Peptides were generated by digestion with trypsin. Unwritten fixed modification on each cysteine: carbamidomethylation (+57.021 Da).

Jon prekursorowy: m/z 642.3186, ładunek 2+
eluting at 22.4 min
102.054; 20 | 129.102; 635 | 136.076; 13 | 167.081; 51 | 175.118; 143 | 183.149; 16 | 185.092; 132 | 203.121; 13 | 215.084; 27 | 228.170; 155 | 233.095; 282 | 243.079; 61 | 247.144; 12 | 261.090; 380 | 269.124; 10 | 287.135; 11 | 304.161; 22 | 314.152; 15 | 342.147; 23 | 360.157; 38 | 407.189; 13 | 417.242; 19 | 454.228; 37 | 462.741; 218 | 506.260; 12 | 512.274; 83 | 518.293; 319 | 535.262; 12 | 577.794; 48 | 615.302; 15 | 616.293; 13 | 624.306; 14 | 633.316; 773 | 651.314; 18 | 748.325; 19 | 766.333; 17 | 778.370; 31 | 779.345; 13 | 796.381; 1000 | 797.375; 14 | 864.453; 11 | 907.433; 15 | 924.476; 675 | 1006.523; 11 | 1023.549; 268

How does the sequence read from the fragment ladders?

The precursor's neutral mass is 1282.623 Da, given m/z 642.3186 and charge 2+.

y ions in order from the C-terminus, measured from water plus a proton (19.018):
y1 175.118: +156.100 = R
y2 304.161: +129.043 = E
y3 417.242: +113.081 = L/I
y4 518.293: +101.051 = T
y5 633.316: +115.023 = D
y6 796.381: +163.065 = Y
y7 924.476: +128.095 = K
y8 1023.549: +99.073 = V
What is left from the last y ion to MH+: 260.08 = tentatively E + M, order unknown

Start at 1.007 (a proton) and follow the b series from the N-terminus:
b2 261.090: +260.083 = tentatively E + M, order unknown
b3 360.157: +99.067 = V
b5 651.314: +291.157 = tentatively K + Y, order unknown
b6 766.333: +115.019 = D

From these steps alone: <260.083>VKYDTLER. I and L are not distinguished.

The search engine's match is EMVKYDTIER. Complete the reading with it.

260.083 = EM (calculated 260.083)
Calculated mass 1282.623 Da; observed 1282.623 Da.

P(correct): 99%
Assigned peaks: 102.054 -> a1+, 136.076 -> immonium Y, 175.118 -> y1+, 228.170 -> internal-VK, 233.095 -> a2+, 243.079 -> b2-H2O+, 261.090 -> b2+, 287.135 -> y2-NH3+, 304.161 -> y2+, 342.147 -> b3-H2O+, 360.157 -> b3+, 407.189 -> internal-KYD, 417.242 -> y3+, 454.228 -> y7-NH3++, 462.741 -> y7++, 506.260 -> internal-VKYD, 512.274 -> y8++, 518.293 -> y4+, 577.794 -> y9++, 615.302 -> y5-H2O+, 616.293 -> y5-NH3+, 633.316 -> y5+, 651.314 -> b5+, 748.325 -> b6-H2O+, 766.333 -> b6+, 778.370 -> y6-H2O+, 779.345 -> y6-NH3+, 796.381 -> y6+, 924.476 -> y7+, 1006.523 -> y8-NH3+, 1023.549 -> y8+